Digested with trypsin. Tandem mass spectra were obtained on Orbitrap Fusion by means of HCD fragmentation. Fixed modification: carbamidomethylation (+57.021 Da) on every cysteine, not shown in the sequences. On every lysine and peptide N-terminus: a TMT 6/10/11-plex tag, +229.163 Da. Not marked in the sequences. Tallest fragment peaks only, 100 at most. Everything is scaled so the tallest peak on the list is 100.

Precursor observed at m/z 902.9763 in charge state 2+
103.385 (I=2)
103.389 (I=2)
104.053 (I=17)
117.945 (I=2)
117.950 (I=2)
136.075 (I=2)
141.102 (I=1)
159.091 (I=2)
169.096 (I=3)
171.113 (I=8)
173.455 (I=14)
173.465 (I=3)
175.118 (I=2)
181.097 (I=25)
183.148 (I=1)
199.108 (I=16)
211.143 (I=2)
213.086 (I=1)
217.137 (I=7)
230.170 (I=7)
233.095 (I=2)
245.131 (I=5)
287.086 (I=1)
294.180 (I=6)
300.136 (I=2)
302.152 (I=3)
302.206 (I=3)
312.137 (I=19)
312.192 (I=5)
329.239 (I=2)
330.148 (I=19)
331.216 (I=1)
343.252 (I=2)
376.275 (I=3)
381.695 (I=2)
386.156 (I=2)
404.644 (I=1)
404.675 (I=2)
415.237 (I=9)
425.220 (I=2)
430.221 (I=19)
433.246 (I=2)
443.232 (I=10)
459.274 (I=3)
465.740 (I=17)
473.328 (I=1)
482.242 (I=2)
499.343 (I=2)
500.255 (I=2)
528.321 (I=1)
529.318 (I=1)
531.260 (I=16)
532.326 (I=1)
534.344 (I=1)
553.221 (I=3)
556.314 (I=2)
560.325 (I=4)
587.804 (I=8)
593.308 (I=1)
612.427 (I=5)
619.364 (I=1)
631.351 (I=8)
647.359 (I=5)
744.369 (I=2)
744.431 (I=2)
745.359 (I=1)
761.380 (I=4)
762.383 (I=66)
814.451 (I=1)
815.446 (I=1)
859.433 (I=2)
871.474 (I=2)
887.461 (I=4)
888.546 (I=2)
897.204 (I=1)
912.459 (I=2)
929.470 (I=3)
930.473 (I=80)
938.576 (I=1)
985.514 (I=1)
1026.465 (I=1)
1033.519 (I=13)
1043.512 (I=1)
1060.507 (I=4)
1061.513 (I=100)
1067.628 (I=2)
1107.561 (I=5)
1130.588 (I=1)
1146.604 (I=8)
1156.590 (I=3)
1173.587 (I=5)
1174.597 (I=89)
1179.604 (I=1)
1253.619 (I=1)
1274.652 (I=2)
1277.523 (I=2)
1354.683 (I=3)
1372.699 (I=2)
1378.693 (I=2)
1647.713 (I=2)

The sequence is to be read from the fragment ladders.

A precursor at m/z 902.9763 with charge 2+ means a neutral mass of 1803.938 Da.

For the y series, read from the C-terminus and start from water plus a proton (19.018):
y? 302.206: +283.188 = unidentified residues
y? 433.246: +131.040 = M
y? 631.351: +198.105 = possibly P + T (order not shown)
y? 744.431: +113.080 = L/I
Final y -> MH+: 1060.51 = unidentified residues

b ladder as read from the N-terminus, with a proton (1.007) as the base:
b1 331.216: +330.209 = T with the terminal +229.16
b2 459.274: +128.058 = Q
b3 560.325: +101.051 = T
b4 647.359: +87.034 = S
b5 762.383: +115.024 = D
b6 859.433: +97.050 = P
b7 930.473: +71.040 = A
b8 1061.513: +131.040 = M
b9 1174.597: +113.084 = L/I
b11 1372.699: +198.102 = possibly P + T (order not shown)

Reading, N- to C-terminus: TQTSDPAML{198.102}M{283.188} (unresolved stretches are given as masses). L is written for L/I.

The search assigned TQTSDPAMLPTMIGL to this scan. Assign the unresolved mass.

- PT: calculated 198.100, observed 198.102
- IGL: calculated 283.190, observed 283.188
Total: 1803.931 Da calculated, 1803.938 Da from the precursor.

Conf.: near certain
Ion assignments: 1061.513 (b8), 1174.597 (b9), 930.473 (b7), 762.383 (b5), 181.097 (int(PT-H2O)), 330.148 (int(PTM)), 312.137 (int(PTM-H2O)), 104.053 (immonium M), 199.108 (int(PT)), 1033.519 (a8), 443.232 (int(MLPT)), 415.237 (y4-H2O), 1146.604 (a9), 171.113 (y2-H2O), 631.351 (y6), 217.137 (int(ML-CO)), 230.170 (tag ion), 294.180 (int(LPT-H2O)), 312.192 (int(LPT)), 647.359 (b4), 245.131 (int(ML)), 560.325 (b3), 302.206 (y3), 1354.683 (b11-H2O), 169.096 (int(PA)), 459.274 (b2), 302.152 (int(MIG)), 1156.590 (b9-H2O), 1372.699 (b11), 500.255 (int(PTMIG)), 859.433 (b6), 912.459 (b7-H2O), 744.369 (b5-H2O), 744.431 (y7), 300.136 (int(PAM)), 433.246 (y4), 233.095 (int(TM)), 211.143 (int(LP)), 331.216 (b1), 183.148 (int(LP-CO)), 532.326 (a3), 619.364 (a4), 745.359 (b5-NH3), 141.102 (int(PA-CO)), 213.086 (int(DP)), 1043.512 (b8-H2O)